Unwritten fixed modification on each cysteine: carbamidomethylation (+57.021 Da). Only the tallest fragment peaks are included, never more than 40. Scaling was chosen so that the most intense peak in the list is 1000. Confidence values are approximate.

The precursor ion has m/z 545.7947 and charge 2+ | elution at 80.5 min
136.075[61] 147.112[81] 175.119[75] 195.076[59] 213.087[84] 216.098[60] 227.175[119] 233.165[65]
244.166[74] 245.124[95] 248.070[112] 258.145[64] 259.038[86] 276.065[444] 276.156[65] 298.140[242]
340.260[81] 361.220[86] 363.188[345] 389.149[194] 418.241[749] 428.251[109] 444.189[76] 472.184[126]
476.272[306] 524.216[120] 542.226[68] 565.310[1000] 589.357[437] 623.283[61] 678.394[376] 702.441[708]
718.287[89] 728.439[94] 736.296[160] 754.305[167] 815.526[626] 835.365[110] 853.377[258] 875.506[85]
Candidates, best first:
- DCLLLLSEK	almost certain, 99%
Modifications: only the fixed ones
Theoretical neutral mass: 1089.5740 Da
Precursor error: +0.8 ppm
Share of listed intensity explained: 44%
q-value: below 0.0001
Assigned peaks: 147.112 (y1), 227.175 (int(LL)), 248.070 (a2), 258.145 (y2-H2O), 276.065 (b2), 276.156 (y2), 340.260 (int(LLL)), 363.188 (y3), 389.149 (b3), 476.272 (y4), 589.357 (y5), 702.441 (y6), 815.526 (y7)

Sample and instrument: Sample conditions: organism: Cuerna striata; material: spermatostyles (pooled from several males); extract: SDS-PAGE gel slice, in-gel tryptic digest; fraction: gel slice 2. Protease used: trypsin. Measured on Orbitrap Fusion Lumos.